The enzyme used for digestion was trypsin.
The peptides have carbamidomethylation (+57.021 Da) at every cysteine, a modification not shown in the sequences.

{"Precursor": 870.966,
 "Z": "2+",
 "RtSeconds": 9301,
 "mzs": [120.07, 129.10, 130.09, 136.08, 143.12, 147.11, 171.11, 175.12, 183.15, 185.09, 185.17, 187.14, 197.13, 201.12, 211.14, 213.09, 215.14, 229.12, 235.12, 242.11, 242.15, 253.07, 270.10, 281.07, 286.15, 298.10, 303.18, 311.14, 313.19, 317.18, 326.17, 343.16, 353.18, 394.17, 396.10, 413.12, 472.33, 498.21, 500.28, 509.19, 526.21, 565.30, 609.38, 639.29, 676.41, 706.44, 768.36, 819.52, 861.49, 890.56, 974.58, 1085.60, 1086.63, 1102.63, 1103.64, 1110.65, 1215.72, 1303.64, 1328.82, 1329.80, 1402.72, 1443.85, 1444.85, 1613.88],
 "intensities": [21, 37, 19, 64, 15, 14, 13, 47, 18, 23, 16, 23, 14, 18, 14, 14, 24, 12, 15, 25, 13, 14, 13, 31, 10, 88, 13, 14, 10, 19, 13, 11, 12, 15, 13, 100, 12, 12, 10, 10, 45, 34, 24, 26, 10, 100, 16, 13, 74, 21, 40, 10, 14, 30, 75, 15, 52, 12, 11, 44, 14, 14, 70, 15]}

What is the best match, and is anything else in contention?
CHDLLQIGQFLIQR
P(correct): 99%
Also possible: none found

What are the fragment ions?
175.12 = y1 | 303.18 = y2 | 676.41 = y5 | 861.49 = y7 | 974.58 = y8 | 1102.63 = y9 | 1215.72 = y10 | 1328.82 = y11 | 1443.85 = y12 | 298.10 = b2 | 413.12 = b3 | 526.21 = b4 | 639.29 = b5 | 286.15 = y2-NH3 | 1085.60 = y9-NH3 | 270.10 = a2 | 498.21 = a4

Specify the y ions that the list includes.
y1, y2, y5, y7, y8, y9, y10, y11 and y12.